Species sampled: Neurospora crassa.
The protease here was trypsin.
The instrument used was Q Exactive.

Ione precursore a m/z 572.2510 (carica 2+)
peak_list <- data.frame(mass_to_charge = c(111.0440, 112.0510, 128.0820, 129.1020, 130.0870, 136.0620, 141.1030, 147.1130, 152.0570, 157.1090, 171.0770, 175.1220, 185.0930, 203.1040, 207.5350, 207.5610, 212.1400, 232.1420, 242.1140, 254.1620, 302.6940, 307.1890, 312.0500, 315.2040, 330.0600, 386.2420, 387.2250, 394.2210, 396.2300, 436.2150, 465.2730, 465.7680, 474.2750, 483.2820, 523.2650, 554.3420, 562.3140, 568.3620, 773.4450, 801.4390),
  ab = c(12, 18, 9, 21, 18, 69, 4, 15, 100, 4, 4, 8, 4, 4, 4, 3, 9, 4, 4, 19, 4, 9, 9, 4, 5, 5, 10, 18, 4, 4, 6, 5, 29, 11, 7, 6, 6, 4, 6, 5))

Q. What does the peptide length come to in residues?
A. It contains 10 residues.

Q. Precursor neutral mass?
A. Take the m/z, subtract 1.00728, multiply what remains by 2, and you get 1142.487 Da.

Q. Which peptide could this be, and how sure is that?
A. RPAS[Phospho]PAAS[Phospho]VK (99%)

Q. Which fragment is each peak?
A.
ion	m/z
y1-18	129.10
b2	254.16
y1-17	130.09
b4-98	394.22
y1	147.11
b3-18	307.19
precursor-98^2+	523.27
b6-98	562.31
y4-98	386.24
y3-98	315.20

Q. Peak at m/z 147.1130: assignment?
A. The peak at m/z 147.1130 is assigned to y1, which represents the last residue (K), charge 1+.

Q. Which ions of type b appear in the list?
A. b2.

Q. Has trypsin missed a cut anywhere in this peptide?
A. No.